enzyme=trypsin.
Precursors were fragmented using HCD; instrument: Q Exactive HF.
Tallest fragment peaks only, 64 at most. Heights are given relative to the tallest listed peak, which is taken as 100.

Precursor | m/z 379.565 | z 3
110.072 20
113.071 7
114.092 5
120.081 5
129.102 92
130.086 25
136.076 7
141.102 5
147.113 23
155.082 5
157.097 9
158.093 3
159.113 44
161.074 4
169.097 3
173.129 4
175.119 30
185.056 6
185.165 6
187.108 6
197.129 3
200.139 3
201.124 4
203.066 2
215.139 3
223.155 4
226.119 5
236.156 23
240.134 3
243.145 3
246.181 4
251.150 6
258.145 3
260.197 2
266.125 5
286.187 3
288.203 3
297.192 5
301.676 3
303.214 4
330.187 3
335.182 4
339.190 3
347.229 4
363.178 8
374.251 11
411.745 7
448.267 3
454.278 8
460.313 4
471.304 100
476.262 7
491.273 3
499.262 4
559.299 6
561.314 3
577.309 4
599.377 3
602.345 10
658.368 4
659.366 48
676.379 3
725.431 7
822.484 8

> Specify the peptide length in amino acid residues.
11 residues in total.

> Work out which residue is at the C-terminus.
Lysine (K).

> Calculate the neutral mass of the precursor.
Applying (m/z − 1.00728) × 3 yields 1135.673 Da.

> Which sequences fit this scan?
SVKPGAHLTVK (prob. 0.99)

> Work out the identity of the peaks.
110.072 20 immonium H
113.071 7 unassigned
114.092 5 unassigned
120.081 5 unassigned
129.102 92 y_1-18
130.086 25 y_1-17
136.076 7 unassigned
141.102 5 unassigned
147.113 23 y_1
155.082 5 unassigned
157.097 9 unassigned
158.093 3 unassigned
159.113 44 a_2
161.074 4 unassigned
169.097 3 b_2-18
173.129 4 unassigned
175.119 30 unassigned
185.056 6 unassigned
185.165 6 unassigned
187.108 6 b_2
197.129 3 unassigned
200.139 3 unassigned
201.124 4 unassigned
203.066 2 unassigned
215.139 3 unassigned
223.155 4 unassigned
226.119 5 internal PGA
236.156 23 unassigned
240.134 3 unassigned
243.145 3 unassigned
246.181 4 y_2
251.150 6 unassigned
258.145 3 unassigned
260.197 2 unassigned
266.125 5 internal GAH
286.187 3 unassigned
288.203 3 unassigned
297.192 5 b_3-18
301.676 3 unassigned
303.214 4 unassigned
330.187 3 b_7-18^2+
335.182 4 unassigned
339.190 3 b_7^2+
347.229 4 y_3
363.178 8 internal PGAH
374.251 11 unassigned
411.745 7 y_8^2+
448.267 3 unassigned
454.278 8 unassigned
460.313 4 y_4
471.304 100 unassigned
476.262 7 internal PGAHL
491.273 3 unassigned
499.262 4 unassigned
559.299 6 unassigned
561.314 3 unassigned
577.309 4 internal PGAHLT
599.377 3 unassigned
602.345 10 unassigned
658.368 4 unassigned
659.366 48 b_7-18
676.379 3 unassigned
725.431 7 y_7
822.484 8 y_8

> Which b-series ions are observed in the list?
b2 and b7.

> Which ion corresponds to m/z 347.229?
It is y_3 at m/z 347.229: the last 3 residues (TVK), charge 1+.